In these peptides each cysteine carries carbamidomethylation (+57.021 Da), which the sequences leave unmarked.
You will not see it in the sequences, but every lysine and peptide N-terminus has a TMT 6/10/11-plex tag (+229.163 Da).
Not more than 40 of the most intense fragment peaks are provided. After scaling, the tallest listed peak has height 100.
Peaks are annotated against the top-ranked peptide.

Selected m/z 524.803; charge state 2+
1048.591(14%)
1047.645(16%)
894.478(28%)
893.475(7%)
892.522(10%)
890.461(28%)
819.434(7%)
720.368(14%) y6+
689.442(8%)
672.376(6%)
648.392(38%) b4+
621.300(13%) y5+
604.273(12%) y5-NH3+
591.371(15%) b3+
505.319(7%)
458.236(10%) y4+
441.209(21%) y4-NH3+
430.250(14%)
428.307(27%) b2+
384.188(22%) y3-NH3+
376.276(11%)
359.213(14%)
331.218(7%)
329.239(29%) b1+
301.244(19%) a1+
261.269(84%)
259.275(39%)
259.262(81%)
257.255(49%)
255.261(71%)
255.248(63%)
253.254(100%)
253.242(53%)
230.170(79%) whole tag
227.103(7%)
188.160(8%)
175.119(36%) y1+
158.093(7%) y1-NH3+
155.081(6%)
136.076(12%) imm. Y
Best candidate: VVYGPER
Confidence: very high, 99%
Other candidates: n/a
Mods: only the fixed ones | Elemental formula: C45[13C]4H78N11[15N]O13 | Monoisotopic mass: 1047.5916 Da | Intensity explained: 32% | Observed mass: 1047.591 Da | Residues whose order the peaks leave open: P5-E6

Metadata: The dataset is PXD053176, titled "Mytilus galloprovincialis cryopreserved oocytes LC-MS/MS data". The sample material stems from Mytilus galloprovincialis. Sample conditions: material: oocytes; multiplexed conditions: seawater control, DMSO 1.5 M, ethylene glycol 1.5 M, each cryoprotectant with flash freezing or monitored slow freezing; fraction: 2. The digest was prepared with trypsin. The instrument used was LTQ Orbitrap Elite.